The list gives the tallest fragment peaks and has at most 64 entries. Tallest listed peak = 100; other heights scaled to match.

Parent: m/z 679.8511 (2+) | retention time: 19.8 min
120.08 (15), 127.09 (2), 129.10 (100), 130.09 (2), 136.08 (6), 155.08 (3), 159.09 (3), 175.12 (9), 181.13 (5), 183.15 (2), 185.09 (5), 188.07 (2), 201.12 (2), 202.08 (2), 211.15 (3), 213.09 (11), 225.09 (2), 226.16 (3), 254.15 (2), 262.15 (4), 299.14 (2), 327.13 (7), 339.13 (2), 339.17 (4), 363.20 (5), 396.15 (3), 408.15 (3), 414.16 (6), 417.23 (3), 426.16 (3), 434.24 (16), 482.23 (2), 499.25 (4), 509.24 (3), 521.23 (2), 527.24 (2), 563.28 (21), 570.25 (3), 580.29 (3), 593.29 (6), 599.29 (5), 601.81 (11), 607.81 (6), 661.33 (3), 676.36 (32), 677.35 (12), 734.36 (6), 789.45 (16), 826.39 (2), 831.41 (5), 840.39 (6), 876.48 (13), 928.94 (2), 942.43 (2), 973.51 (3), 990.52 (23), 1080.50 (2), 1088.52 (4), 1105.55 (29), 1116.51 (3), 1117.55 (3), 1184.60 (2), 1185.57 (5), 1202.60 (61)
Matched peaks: 129.10 a1; 175.12 y1; 185.09 internal PD-CO; 201.12 internal SL; 202.08 internal NS; 213.09 internal PD; 226.16 a2; 254.15 b2; 262.15 y2; 327.13 internal PDN; 363.20 y3; 414.16 internal PDNS; 434.24 y4; 527.24 internal PDNSL; 563.28 y5; 570.25 b5; 593.29 y11-NH3++; 601.81 y11++; 676.36 y6; 789.45 y7; 876.48 y8; 973.51 y9-NH3; 990.52 y9; 1088.52 y10-NH3; 1105.55 y10; 1185.57 y11-NH3; 1202.60 y11
Best match: [+57.0215]-VPDNSLLEATSR (confidence 85%)
PTMs: carbamidomethylation on the N-terminus | Molecular formula: C56H95N17O22 | Theoretical neutral mass: 1357.6838 Da | Bond coverage: 11 of 11 | Order taken from the database: none

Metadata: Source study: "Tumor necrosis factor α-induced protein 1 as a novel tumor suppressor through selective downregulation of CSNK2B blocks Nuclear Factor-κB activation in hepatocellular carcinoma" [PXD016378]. Origin (species): Homo sapiens. Anti-Myc co-immunoprecipitation from MHCC97H cells expressing Myc-TNFAIP1; SDS-PAGE, gel slices reduced (DTT), alkylated (IAM), trypsin digested, C18 desalted; EASY-nLC 1200 with Q Exactive HF-X. Conditions of this sample: strain: MHCC97H; material: cells; genotype: overexpression of Myc-tagged TNFAIP1; treatment: anti-Myc co-immunoprecipitation; extract: anti-Myc pull-down, in-gel tryptic digest. Cleaved with trypsin. Acquisition details: instrument Q Exactive HF-X, fragmentation HCD.